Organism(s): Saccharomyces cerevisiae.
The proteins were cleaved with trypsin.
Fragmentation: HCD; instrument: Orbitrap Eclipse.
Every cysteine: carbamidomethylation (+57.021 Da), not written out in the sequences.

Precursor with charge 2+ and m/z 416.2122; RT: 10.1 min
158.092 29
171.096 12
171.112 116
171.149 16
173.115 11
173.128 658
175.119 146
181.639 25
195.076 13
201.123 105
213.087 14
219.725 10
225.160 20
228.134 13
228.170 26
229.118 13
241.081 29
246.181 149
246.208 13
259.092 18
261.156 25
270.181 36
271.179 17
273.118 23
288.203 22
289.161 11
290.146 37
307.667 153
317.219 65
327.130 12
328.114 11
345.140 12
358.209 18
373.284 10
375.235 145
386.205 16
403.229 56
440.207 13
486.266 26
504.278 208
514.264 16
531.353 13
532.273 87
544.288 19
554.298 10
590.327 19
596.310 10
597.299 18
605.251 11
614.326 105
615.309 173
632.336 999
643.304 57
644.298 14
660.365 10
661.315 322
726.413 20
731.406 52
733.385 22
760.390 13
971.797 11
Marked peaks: 158.092 -> y(1)-NH3, 171.112 -> b(2), 175.119 -> y(1), 273.118 -> y(2)-NH3, 290.146 -> y(2), 386.205 -> y(3)-NH3, 403.229 -> y(3), 514.264 -> y(4)-H2O, 532.273 -> y(4), 643.304 -> y(5)-H2O, 661.315 -> y(5), 760.390 -> y(6)
Best candidate: AVEEIDR (almost certain)
Mods: none
Formula: C34H58N10O14
Matched intensity: 21%
Bonds covered: 6 of 6
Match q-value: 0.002
Protein's organism: Saccharomyces cerevisiae
Measured neutral mass: 830.410 Da
Specificity: one end was not made by the enzyme